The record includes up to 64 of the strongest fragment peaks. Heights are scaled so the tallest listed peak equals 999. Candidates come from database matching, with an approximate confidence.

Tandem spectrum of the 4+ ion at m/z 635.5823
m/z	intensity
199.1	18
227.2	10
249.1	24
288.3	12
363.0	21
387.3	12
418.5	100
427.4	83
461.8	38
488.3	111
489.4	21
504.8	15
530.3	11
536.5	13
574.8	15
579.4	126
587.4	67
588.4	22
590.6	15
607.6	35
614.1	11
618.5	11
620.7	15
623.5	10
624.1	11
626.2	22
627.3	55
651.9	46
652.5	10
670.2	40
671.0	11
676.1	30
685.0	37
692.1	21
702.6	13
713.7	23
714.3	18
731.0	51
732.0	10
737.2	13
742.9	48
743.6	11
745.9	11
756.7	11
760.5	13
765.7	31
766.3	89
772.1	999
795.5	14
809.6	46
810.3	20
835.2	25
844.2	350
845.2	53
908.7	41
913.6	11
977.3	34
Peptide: IISSIEQKEESRGNDEHVTVIR
How sure: high
Competing matches: n/a
Modified residues: none
Calculated monoisotopic mass: 2538.3038 Da
Precursor error: -1.5 ppm
Precursor neutral mass: 2538.300 Da
Order taken from the database: S4-E10, S11-D15, T19-R22
Matched peaks:
199.1	18	unassigned
227.2	10	unassigned
249.1	24	unassigned
288.3	12	unassigned
363.0	21	y6++
387.3	12	unassigned
418.5	100	y7-H2O++
427.4	83	y7++
461.8	38	unassigned
488.3	111	y4
489.4	21	y4 isotope
504.8	15	unassigned
530.3	11	unassigned
536.5	13	unassigned
574.8	15	unassigned
579.4	126	b10++
587.4	67	y5
588.4	22	y5 isotope
590.6	15	unassigned
607.6	35	unassigned
614.1	11	unassigned
618.5	11	unassigned
620.7	15	unassigned
623.5	10	unassigned
624.1	11	unassigned
626.2	22	unassigned
627.3	55	unassigned
651.9	46	unassigned
652.5	10	unassigned
670.2	40	unassigned
671.0	11	unassigned
676.1	30	unassigned
685.0	37	unassigned
692.1	21	unassigned
702.6	13	unassigned
713.7	23	unassigned
714.3	18	unassigned
731.0	51	unassigned
732.0	10	unassigned
737.2	13	unassigned
742.9	48	y19+++
743.6	11	unassigned
745.9	11	unassigned
756.7	11	unassigned
760.5	13	unassigned
765.7	31	unassigned
766.3	89	unassigned
772.1	999	y20+++
795.5	14	unassigned
809.6	46	y21+++
810.3	20	unassigned
835.2	25	unassigned
844.2	350	b15++
845.2	53	unassigned
908.7	41	b16++
913.6	11	unassigned
977.3	34	b17++

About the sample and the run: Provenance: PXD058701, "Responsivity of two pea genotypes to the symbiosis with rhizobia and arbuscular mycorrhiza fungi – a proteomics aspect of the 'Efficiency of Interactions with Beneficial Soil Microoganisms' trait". Taxon: Lathyrus oleraceus. Recorded for this sample: strain: k-3358 (low responsive); material: root; treatment: Rhizobium leguminosarum bv. viciae RCAM 1026 + arbuscular mycorrhizal fungi; time: 4 weeks growth; medium: non-sterile soil. Digest: trypsin. The fragmentation method was CID, and the measurements were made on LTQ Orbitrap. Low-resolution MS/MS; allow 0.5 m/z on fragment masses.